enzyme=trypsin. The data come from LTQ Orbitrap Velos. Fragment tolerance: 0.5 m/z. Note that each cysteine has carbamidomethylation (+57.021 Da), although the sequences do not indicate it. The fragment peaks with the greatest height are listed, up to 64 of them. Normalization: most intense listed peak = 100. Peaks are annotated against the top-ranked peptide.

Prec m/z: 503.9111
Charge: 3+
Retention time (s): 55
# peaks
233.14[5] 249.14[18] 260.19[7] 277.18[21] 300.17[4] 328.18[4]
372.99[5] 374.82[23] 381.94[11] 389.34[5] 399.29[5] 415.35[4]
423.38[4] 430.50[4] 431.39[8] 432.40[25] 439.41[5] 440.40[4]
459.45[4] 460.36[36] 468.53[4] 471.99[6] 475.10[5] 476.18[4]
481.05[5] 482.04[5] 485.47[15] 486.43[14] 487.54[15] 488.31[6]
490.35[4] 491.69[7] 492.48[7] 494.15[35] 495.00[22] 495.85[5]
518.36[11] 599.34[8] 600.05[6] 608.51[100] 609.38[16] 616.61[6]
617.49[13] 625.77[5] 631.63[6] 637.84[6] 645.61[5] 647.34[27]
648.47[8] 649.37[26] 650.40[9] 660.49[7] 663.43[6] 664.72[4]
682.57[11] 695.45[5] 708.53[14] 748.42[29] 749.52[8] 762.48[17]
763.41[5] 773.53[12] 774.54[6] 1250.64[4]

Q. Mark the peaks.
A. 389.34 y3 | 518.36 y4 | 647.34 y5 | 748.42 y6 | 374.82 y6(2+) | 431.39 y7(2+) | 617.49 y11(2+) | 277.18 b2 | 649.37 b6 | 762.48 b7 | 381.94 b7(2+) | 432.40 b8(2+) | 1250.64 b11 | 625.77 b11(2+) | 682.57 b12(2+) | 608.51 y11-18(2+) | 249.14 a2 | 648.47 y5 isotope | 650.40 b6 isotope | 749.52 y6 isotope | 763.41 b7 isotope

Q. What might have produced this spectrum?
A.
1. YLGGEELTEEEIK, 99%

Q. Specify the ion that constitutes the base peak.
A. m/z 608.51 corresponds to y11-18(2+), i.e. the last 11 residues (GGEELTEEEIK), charge 2+ after loss of water.